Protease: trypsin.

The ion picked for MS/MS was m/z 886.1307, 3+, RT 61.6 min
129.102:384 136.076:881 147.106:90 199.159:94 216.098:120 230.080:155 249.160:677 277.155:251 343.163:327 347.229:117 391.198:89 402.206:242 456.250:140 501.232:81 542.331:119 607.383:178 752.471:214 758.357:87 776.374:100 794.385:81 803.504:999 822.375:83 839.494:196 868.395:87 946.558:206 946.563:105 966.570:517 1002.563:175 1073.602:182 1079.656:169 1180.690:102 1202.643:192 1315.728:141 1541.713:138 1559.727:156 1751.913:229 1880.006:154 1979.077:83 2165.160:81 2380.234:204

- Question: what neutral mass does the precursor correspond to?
  2655.370 Da, i.e. (m/z − 1.00728) × 3.

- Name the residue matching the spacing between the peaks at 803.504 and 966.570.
  The spacing of 163.066 matches tyrosine (Y), whose residue mass is 163.063.

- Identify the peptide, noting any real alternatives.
  * YLNTADVKPEEDTTLYPVFLSLK | 0.99

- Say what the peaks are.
  129.102 = y1-H2O, 136.076 = imm. Y, 216.098 = NT internal, 249.160 = a2, 277.155 = b2, 347.229 = y3, 391.198 = b3, 607.383 = y5, 803.504 = y7, 966.570 = y8, 1079.656 = y9, 1180.690 = y10, 1559.727 = b14-H2O, 1751.913 = y15, 1880.006 = y16, 1979.077 = y17, 2165.160 = y19, 2380.234 = y21
Looks chimeric with: NDILLEAYSPLGPLQK (2+, m/z 885.99): 343.163 = b3, 542.331 = y5, 752.471 = y7, 839.494 = y8, 1002.563 = y9, 1073.602 = y10, 1202.643 = y11, 1315.728 = y12